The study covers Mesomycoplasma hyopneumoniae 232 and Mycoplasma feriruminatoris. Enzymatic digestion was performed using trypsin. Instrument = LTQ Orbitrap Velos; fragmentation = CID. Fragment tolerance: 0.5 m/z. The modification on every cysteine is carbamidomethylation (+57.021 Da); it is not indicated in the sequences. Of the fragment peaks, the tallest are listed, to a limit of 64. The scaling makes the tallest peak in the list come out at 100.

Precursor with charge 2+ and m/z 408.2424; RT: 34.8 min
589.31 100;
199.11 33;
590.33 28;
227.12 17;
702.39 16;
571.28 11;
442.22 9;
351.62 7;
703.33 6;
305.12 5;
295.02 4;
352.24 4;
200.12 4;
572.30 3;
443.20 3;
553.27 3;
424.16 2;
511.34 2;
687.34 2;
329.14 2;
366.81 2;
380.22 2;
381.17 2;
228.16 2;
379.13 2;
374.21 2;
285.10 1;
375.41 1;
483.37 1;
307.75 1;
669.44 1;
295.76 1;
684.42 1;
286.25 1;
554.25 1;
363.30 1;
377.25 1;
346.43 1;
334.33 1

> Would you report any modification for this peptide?
No reportable modification.

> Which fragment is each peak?
- y5, 589.31
- a2, 199.11
- y5 M+1, 590.33
- b2, 227.12
- y6, 702.39
- y5-H2O, 571.28
- y4, 442.22
- y6(2+), 351.62
- y6 M+1, 703.33
- y3, 305.12
- y4 M+1, 443.20
- y4-H2O, 424.16

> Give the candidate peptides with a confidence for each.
{"ILFHTGK": "secure, 99%"}

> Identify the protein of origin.
Elongation factor G (fusA, Q601W8, Mesomycoplasma hyopneumoniae), residues 30 to 36; it is shared, with other genes numbering 1.

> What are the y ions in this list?
y3, y4, y5 and y6.

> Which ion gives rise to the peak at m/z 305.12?
The m/z 305.12 peak is y3, meaning the last 3 residues (TGK), charge 1+.

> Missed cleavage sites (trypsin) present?
Missed cleavages: none.